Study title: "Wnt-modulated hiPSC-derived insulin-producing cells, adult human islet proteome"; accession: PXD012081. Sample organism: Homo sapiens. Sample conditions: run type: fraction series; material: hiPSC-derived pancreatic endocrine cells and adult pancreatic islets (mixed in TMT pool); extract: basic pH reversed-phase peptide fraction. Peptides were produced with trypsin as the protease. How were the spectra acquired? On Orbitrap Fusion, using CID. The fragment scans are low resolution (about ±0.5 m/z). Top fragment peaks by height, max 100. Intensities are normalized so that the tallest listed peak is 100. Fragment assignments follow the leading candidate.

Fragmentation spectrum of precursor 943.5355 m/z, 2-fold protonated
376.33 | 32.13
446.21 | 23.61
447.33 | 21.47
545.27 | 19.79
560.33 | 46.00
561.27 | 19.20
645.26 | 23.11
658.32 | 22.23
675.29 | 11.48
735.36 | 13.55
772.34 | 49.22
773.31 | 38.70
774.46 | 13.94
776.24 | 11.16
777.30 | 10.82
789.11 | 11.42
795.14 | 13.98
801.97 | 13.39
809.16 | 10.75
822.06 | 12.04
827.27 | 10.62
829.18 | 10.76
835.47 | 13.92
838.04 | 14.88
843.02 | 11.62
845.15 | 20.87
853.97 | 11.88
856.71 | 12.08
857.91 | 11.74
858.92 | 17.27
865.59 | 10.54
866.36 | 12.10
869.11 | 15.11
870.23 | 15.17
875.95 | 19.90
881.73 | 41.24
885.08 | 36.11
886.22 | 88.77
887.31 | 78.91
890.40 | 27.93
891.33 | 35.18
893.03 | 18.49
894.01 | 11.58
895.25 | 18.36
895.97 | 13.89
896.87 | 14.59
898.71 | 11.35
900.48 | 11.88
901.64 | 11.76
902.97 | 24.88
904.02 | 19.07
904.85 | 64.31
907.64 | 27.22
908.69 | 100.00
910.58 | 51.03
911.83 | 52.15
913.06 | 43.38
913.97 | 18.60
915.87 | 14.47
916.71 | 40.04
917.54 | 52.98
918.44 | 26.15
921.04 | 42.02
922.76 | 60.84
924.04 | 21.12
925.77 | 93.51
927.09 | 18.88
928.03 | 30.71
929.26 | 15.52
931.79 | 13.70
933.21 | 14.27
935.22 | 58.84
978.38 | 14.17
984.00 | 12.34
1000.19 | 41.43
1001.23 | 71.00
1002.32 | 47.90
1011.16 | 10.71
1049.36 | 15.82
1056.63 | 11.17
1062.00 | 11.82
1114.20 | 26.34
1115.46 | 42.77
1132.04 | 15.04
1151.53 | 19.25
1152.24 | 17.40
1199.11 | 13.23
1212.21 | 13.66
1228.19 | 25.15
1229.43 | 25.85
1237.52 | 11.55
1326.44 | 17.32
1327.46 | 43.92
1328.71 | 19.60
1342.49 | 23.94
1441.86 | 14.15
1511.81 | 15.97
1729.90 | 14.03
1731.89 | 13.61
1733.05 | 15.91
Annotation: 376.33 is y_1 +K[+229.1629], 560.33 is y_3 +LA, 675.29 is y_4 +D, 886.22 is y_6 +NP, 1001.23 is y_7 +D, 446.21 is b_2 +[+229.1629]-SE, 545.27 is b_3 +V, 658.32 is b_4 +L, 1000.19 is b_7 +NID, 1326.44 is b_10 +NPD, 772.34 is y_5 or b_5, 1114.20 is b_8 or y_8, 935.22 is parent-NH3++, 561.27 is y_3 M+1, 1002.32 is y_7 M+1
Proposed peptide: [+229.1629]-SEVLNIDNPDLAK[+229.1629]
Match confidence: 0.99
Not ruled out: none
Molecular formula: C77[13C]8H142N18[15N]2O27; Calculated mass: 1885.0562 Da; Error: +0.1 ppm; Protein match: tRNA wybutosine-synthesizing protein 5 (TYW5, A2RUC4); Measured neutral mass: 1885.056 Da